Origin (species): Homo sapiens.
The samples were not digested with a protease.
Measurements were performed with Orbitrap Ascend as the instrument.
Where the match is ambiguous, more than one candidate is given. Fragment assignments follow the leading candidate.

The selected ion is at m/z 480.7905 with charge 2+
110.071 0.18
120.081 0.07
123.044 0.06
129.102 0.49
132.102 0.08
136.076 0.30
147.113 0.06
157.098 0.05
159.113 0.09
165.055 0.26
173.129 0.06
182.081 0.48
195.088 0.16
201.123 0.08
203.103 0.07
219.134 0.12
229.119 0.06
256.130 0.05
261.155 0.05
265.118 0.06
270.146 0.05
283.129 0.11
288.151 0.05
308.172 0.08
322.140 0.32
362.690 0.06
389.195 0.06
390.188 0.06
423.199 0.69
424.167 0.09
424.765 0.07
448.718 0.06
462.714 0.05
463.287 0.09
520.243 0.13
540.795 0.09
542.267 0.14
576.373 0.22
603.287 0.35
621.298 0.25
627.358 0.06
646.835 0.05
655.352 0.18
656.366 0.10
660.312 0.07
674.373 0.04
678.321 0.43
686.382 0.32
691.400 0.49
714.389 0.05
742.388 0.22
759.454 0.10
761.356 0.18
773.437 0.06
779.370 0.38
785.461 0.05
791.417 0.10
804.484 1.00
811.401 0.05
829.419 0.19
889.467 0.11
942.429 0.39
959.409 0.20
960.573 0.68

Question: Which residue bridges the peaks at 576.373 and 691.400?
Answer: The interval measures 115.027 and matches aspartate (D), residue mass 115.027.

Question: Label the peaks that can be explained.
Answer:
ion	m/z
a2	129.102
y1	147.113
b2	157.098
y4	463.287
y5	576.373
y6-NH3	674.373
y6	691.400
y7	804.484
parent	960.573

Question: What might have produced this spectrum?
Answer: GVLDLSTKK
Confidence: 99%
Other contenders: none found
Further peaks fit a co-eluting peptide: HGIDPTGTY (2+), giving y1 182.081, b2 195.088, y2 283.129, b3 308.172, b4 423.199, b6 621.298, b7 678.321, b8 779.370